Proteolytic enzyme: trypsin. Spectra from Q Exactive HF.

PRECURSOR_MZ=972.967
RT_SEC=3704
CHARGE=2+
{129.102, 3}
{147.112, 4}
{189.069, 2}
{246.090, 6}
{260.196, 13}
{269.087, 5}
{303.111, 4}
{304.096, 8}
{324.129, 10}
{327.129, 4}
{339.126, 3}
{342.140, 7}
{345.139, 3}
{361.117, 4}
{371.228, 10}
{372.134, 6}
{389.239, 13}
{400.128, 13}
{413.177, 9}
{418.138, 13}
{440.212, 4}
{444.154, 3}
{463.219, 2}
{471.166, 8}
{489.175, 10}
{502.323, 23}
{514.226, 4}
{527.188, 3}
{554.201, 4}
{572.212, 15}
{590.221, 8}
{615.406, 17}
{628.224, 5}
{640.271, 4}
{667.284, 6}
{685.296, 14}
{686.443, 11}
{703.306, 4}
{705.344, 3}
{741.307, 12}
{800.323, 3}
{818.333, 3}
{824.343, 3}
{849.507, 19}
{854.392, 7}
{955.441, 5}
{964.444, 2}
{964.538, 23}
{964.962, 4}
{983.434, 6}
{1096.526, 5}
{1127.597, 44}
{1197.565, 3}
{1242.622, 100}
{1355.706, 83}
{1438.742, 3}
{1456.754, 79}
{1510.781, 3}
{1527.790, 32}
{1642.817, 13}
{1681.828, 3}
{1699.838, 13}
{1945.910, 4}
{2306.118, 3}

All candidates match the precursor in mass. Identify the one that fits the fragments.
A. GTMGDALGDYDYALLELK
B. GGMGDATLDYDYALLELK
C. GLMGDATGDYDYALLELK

B, peptide GGMGDATLDYDYALLELK. Matched b and y fragment ions: 12 for A, 22 for B and 12 for C.

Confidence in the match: 0.99
What each peak is: y1+ = 147.112 | y2+ = 260.196 | y3+ = 389.239 | y4+ = 502.323 | y5+ = 615.406 | y6+ = 686.443 | y7+ = 849.507 | y8+ = 964.538 | y9+ = 1127.597 | y10+ = 1242.622 | y11+ = 1355.706 | y12+ = 1456.754 | y13+ = 1527.790 | y14+ = 1642.817 | y15+ = 1699.838 | b3+ = 246.090 | b4+ = 303.111 | b5+ = 418.138 | b6+ = 489.175 | b7+ = 590.221 | b8+ = 703.306 | b9+ = 818.333 | y1-H2O+ = 129.102 | y3-H2O+ = 371.228 | y12-H2O+ = 1438.742 | y15-H2O+ = 1681.828 | b5-H2O+ = 400.128 | b6-H2O+ = 471.166 | b7-H2O+ = 572.212 | b8-H2O+ = 685.296 | b9-H2O+ = 800.323 | prec-NH3++ = 964.444 | internal-GM = 189.069 | internal-MGD = 304.096 | internal-GDAT = 345.139 | internal-GMGD = 361.117 | internal-DYAL = 463.219